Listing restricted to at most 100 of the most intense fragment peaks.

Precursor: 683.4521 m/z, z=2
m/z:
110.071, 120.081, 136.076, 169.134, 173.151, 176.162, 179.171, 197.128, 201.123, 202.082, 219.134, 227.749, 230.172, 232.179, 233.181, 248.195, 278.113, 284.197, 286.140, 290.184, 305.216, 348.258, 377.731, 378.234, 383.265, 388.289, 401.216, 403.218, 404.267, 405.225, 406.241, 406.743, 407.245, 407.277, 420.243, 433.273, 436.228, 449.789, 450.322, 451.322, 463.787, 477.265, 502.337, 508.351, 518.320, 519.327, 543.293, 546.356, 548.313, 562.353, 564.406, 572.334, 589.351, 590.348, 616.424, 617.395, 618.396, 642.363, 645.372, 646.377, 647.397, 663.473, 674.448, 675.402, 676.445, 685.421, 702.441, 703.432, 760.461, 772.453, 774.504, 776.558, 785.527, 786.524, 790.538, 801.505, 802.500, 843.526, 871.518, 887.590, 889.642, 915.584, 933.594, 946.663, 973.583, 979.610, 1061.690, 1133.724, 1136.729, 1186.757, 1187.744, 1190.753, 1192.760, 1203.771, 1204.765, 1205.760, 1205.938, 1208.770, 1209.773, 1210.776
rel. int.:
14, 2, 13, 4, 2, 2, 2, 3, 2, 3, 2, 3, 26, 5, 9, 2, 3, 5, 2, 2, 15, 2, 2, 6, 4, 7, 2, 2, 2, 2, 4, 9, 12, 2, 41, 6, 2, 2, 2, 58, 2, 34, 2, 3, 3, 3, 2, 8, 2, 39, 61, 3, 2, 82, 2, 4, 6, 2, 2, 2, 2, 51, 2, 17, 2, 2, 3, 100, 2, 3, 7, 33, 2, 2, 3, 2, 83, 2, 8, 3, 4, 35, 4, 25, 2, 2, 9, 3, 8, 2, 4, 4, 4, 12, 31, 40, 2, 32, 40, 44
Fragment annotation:
451.322,y1 +K[TMTpro]
564.406,y2 +L
663.473,y3 +V
776.558,y4 +I
889.642,y5 +I
946.663,y6 +G
420.243,b1 +[TMTpro]-D
477.265,b2 +G
590.348,b3 +I
703.432,b4 +I
802.500,b5 +V
915.584,b6 +L
572.334,b3-18
685.421,b4-18
562.353,a3
774.504,a5
887.590,a6
674.448,p-18^2
284.197,int GII
383.265,int GIIV
305.216,whole tag
Putative IDs:
1. [TMTpro]-DGIIVLK[TMTpro]: almost certain
Mods: a TMTpro tag on the N-terminus and a TMTpro tag on K7
Calculated monoisotopic mass: 1364.8888 Da
Error: +0.6 ppm
Protein match: Cation-independent mannose-6-phosphate receptor (IGF2R, P11717)
Taxon: Homo sapiens
Order not shown by the fragments: none

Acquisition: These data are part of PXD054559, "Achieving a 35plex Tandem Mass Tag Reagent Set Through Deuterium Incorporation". The sample originates from Homo sapiens. Conditions of this sample: material: cells. The digesting enzyme was trypsin. Frag. method: HCD.